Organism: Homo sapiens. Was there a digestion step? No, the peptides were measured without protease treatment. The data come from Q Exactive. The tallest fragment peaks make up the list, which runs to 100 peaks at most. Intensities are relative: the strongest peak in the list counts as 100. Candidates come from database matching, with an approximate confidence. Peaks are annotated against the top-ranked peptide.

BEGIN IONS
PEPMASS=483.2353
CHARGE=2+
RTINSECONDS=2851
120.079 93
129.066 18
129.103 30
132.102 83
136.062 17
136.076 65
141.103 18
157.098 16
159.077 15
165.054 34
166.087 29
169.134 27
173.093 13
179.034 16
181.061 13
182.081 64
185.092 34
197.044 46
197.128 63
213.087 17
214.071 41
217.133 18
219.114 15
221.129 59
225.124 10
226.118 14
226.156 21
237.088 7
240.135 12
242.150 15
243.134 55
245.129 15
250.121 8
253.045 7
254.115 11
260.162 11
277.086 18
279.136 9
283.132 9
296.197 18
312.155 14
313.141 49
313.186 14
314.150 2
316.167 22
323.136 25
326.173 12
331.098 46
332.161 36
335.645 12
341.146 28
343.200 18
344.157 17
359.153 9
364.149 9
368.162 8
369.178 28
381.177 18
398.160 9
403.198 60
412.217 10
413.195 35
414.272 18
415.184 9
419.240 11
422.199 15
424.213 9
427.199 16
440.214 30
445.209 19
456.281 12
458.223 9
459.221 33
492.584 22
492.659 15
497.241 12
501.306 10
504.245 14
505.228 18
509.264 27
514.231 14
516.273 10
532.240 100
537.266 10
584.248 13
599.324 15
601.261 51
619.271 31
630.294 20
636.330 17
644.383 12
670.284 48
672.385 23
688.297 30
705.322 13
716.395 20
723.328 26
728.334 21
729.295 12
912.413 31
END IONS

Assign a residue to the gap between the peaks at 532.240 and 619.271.
Gap 87.031: serine (S), residue mass 87.032.

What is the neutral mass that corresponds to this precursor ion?
A neutral mass of 964.456 Da follows from (m/z − 1.00728) × 2.

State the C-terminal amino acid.
Leucine or isoleucine (L/I).

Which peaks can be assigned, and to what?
{"532.240": "b5", "120.079": "F immonium", "132.102": "y1", "403.198": "b4", "243.134": "y2-NH3", "601.261": "b6-H2O", "332.161": "b3", "185.092": "b2", "619.271": "b6", "688.297": "b7-H2O", "316.167": "internal-PFA", "445.209": "internal-PFAE", "157.098": "a2", "242.150": "y2-H2O", "514.231": "b5-H2O", "504.245": "a5", "260.162": "y2", "314.150": "b3-H2O"}

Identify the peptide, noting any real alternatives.
#1 SPFAESSQL - 0.99

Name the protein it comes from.
Twinkle mtDNA helicase (TWNK, Q96RR1), residues 82 to 90.

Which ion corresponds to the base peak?
The signal at m/z 532.240 corresponds to b5, namely the first 5 residues (SPFAE), charge 1+.

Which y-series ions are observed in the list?
y1 and y2.

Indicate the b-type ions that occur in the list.
b2, b3, b4, b5 and b6.